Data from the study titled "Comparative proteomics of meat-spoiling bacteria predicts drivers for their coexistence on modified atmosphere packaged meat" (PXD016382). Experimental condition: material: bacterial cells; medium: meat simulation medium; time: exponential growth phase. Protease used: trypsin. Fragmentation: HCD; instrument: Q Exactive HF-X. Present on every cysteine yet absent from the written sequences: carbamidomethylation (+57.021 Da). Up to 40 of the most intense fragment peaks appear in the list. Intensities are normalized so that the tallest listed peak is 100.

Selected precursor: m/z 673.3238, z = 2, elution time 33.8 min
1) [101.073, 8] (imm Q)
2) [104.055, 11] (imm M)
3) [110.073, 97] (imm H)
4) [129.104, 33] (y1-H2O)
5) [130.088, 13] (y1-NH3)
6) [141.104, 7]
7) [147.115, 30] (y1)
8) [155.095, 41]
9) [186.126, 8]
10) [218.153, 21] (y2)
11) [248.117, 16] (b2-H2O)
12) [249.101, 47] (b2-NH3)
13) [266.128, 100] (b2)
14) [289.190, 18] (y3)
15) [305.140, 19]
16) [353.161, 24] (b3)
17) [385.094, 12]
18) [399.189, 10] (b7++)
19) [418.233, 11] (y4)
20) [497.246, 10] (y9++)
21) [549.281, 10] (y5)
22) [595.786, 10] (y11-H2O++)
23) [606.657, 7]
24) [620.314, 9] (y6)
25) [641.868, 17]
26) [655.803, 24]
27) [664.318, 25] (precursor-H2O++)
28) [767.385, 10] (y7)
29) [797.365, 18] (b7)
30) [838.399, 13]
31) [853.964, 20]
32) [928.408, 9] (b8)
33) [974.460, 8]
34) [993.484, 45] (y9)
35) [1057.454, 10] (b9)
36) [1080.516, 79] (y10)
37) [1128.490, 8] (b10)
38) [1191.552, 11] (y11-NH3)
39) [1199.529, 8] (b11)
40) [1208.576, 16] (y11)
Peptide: HQSPEFAMEAAK (very high, 99%)
Modifications: none | Calculated mass: 1344.6132 Da | Precursor error: +14.7 ppm | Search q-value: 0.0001 | Precursor neutral mass: 1344.633 Da | Order not fixed by the main ion series: P4-E5